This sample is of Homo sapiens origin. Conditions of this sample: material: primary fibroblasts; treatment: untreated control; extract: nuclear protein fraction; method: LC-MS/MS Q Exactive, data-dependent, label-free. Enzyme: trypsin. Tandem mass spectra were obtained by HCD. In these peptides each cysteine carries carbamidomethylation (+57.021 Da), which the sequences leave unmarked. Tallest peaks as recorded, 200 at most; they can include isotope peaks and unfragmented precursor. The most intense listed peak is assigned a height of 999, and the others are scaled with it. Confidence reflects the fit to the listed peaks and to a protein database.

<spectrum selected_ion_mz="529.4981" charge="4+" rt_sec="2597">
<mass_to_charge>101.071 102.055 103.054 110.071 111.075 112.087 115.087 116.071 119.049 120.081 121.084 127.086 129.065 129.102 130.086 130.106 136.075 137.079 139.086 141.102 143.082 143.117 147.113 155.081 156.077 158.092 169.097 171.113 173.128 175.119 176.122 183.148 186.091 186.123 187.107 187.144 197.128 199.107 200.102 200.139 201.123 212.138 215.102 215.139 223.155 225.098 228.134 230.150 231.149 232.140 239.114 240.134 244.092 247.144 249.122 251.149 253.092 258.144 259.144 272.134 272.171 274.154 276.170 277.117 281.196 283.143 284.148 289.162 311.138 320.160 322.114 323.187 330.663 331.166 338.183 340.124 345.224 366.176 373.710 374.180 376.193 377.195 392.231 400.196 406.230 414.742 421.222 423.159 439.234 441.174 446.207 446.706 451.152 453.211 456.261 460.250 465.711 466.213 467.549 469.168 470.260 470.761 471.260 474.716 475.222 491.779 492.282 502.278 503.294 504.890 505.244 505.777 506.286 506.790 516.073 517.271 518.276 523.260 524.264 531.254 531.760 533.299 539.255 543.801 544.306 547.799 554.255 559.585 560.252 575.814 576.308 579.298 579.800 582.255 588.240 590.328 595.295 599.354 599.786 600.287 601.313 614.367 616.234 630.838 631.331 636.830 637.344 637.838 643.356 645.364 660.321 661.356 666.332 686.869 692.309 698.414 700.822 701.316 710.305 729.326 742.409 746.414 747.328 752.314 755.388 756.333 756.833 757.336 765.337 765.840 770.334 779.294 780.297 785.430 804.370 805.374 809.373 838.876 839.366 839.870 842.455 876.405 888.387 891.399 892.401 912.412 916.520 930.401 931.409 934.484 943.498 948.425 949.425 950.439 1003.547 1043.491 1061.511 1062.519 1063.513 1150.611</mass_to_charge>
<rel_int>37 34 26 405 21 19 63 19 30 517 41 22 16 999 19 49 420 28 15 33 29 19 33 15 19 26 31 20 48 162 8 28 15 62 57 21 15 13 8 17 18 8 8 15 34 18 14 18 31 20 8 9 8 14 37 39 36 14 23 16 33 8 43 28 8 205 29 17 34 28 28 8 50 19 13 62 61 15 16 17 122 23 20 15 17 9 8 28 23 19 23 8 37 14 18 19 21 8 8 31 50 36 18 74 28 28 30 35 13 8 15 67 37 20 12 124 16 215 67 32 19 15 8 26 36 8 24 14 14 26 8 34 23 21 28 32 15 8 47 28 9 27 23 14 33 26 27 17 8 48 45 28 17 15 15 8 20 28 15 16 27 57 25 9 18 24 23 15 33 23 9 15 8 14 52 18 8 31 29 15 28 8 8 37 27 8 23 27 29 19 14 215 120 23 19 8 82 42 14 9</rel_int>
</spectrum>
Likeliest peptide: FKYFESDHLGSGSHFSNR
Reliability: almost certain, 99%
Also possible: none found
Monoisotopic mass: 2113.9606 Da | Precursor error: +1.3 ppm | Bond coverage: 15 of 17 | Order not fixed by the main ion series: F1-K2, S6-D7
Labelled peaks: immonium E = 102.06, immonium H = 110.07, immonium H M+1 = 111.08, immonium R-NH3 = 112.09, immonium F = 120.08, immonium F M+1 = 121.08, immonium Y = 136.08, immonium Y M+1 = 137.08, int. LG-CO = 143.12, y1-NH3 = 158.09, int. LG = 171.11, y1 = 175.12, y1 M+1 = 176.12, int. HL-CO = 223.16, int. SH = 225.10, int. LGS-H2O = 240.13, int. FE-CO = 249.12, int. HL = 251.15, int. DH = 253.09, int. LGS = 258.14, b2-NH3 = 259.14, y2-NH3 = 272.13, b2 = 276.17, int. FE = 277.12, int. YF-CO = 283.14, int. YF-CO M+1 = 284.15, y2 = 289.16, int. YF = 311.14, int. SDH-H2O = 322.11, y5²⁺ = 330.66, y5²⁺ M+1 = 331.17, int. SDH = 340.12, int. DHL = 366.18, y6²⁺ = 374.18, y3 = 376.19, y3 M+1 = 377.20, y11³⁺ = 400.20, b3-H2O = 421.22, b3 = 439.23, y8²⁺ = 446.21, y8²⁺ M+1 = 446.71, int. SDHL = 453.21, y9-H2O²⁺ = 465.71, y9-H2O²⁺ M+1 = 466.21, y13³⁺ = 467.55, int. ESDH = 469.17, y9²⁺ = 474.72, y9²⁺ M+1 = 475.22, y4-H2O = 505.24, y4 = 523.26, y4 M+1 = 524.26, y10²⁺ = 531.25, y10²⁺ M+1 = 531.76, y15³⁺ = 559.59, y11²⁺ = 599.79, y11²⁺ M+1 = 600.29, y5 = 660.32, y13-NH3²⁺ = 692.31, y13²⁺ = 700.82, y14-H2O²⁺ = 756.33, y14-H2O²⁺ M+1 = 756.83, y14-H2O²⁺ M+2 = 757.34, y14²⁺ = 765.34, y14²⁺ M+1 = 765.84, y7 = 804.37, y7 M+1 = 805.37, y15²⁺ = 838.88, y8 = 891.40, y8 M+1 = 892.40, y9-NH3 = 931.41, y9 = 948.43, y9 M+1 = 949.43, y10-H2O = 1043.49, y10 = 1061.51, y10 M+1 = 1062.52